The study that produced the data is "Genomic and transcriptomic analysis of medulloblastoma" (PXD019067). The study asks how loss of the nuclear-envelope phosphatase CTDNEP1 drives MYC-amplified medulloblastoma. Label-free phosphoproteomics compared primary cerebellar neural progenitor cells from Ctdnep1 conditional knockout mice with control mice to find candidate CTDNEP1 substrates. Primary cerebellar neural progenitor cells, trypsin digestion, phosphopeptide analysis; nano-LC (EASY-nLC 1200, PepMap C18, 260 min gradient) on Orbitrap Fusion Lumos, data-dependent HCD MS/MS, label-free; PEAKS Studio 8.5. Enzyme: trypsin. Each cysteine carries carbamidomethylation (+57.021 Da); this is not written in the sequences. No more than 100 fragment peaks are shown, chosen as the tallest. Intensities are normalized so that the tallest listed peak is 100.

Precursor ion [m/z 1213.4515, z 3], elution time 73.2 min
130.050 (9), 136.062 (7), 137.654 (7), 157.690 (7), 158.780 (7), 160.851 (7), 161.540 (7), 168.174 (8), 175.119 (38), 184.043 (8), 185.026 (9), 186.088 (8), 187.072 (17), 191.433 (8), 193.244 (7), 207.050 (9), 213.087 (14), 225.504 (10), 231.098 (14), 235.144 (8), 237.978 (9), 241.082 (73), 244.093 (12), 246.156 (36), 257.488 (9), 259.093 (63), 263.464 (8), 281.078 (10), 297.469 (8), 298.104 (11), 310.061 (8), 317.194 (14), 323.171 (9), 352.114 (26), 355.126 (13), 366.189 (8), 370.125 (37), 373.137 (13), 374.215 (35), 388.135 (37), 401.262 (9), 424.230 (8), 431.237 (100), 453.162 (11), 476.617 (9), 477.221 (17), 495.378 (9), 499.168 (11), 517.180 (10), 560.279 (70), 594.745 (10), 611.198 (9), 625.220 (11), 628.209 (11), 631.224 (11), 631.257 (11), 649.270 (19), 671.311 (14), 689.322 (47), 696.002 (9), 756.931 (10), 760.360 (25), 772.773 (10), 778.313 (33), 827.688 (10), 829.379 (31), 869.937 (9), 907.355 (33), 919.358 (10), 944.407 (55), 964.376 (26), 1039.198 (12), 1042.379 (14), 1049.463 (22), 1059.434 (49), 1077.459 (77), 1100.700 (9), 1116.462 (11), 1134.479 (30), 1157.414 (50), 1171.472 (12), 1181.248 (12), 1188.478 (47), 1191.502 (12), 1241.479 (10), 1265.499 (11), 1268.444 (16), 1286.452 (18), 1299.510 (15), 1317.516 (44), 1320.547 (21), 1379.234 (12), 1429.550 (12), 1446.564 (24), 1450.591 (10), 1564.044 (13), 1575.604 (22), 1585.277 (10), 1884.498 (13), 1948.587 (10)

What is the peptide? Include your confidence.
NPQHGDEEGLGGEEEEEEEEEEDDS[+79.9663]AEEGGAAR - confident

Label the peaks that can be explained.
175.119 y1 | 186.088 int GGA | 187.072 int EG | 231.098 int EE-CO | 241.082 int EE-H2O | 244.093 int GGE | 246.156 y2 | 259.093 int EE | 317.194 y3 | 370.125 int EEE-H2O | 373.137 int GGEE | 374.215 y4 | 388.135 int EEE | 431.237 y5 | 477.221 b4 | 517.180 int EEEE | 560.279 y6 | 594.745 y12-H3PO4(2+) | 631.257 b6-H2O | 649.270 b6 | 671.311 y7-H2O | 689.322 y7 | 760.360 y8 | 772.773 y14(2+) | 778.313 b7 | 829.379 y9-H3PO4 | 907.355 b8 | 944.407 y10-H3PO4 | 964.376 b9 | 1042.379 y10 | 1049.463 a10 | 1077.459 b10 | 1116.462 b11-H2O | 1134.479 b11 | 1157.414 y11 | 1188.478 y12-H3PO4 | 1191.502 b12 | 1241.479 b22(2+) | 1268.444 y12-H2O | 1286.452 y12 | 1317.516 y13-H3PO4 | 1320.547 b13 | 1446.564 y14-H3PO4 | 1575.604 y15-H3PO4

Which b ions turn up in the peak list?
b4, b6, b7, b8, b9, b10, b11, b12, b13 and b22.

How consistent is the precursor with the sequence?
The theoretical m/z is 1213.4488, which gives an error of +2.2 ppm.